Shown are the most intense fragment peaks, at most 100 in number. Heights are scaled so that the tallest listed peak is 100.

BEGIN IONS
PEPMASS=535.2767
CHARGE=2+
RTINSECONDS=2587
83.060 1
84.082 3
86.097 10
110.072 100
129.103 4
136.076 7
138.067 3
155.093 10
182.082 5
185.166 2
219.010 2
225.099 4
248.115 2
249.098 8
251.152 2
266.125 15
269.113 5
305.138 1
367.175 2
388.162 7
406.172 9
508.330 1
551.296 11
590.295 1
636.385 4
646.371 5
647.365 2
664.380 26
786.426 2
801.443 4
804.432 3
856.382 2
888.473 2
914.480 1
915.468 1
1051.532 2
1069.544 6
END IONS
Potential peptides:
1. HQTLALHSY: 0.99
Molecular formula: C48H72N14O14; Theoretical neutral mass: 1068.5352 Da; Precursor error: +3.4 ppm; Intensity explained: 88%; Bond coverage: 7 of 8; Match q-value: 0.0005; Source protein: Ectopic P granules protein 5 homolog (EPG5, Q9HCE0); Residues: 376-384; Organism: Homo sapiens; Observed mass: 1068.539 Da; Stretches of unproven order: H1-Q2
Marked peaks: immonium H = 110.072; b6 = 664.380; b2 = 266.125; b5 = 551.296; immonium L/I = 86.097; y3 = 406.172; b2-17 = 249.098; y3-18 = 388.162; immonium Y = 136.076; precursor = 1069.544; y2 = 269.113; y1 = 182.082; b6-18 = 646.371; internal HS = 225.099; b7 = 801.443; a6 = 636.385; y7 = 804.432; y7-18 = 786.426; internal LH = 251.152; b8 = 888.473; b3 = 367.175; b2-18 = 248.115; y8-18 = 914.480; y8-17 = 915.468; y5 = 590.295

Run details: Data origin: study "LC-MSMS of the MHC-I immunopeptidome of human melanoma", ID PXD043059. Source organism: Homo sapiens. Experimental condition: extract: MHC class I immunoprecipitated peptides. Measurement was carried out with no protease digestion. Instrument = orbitrap.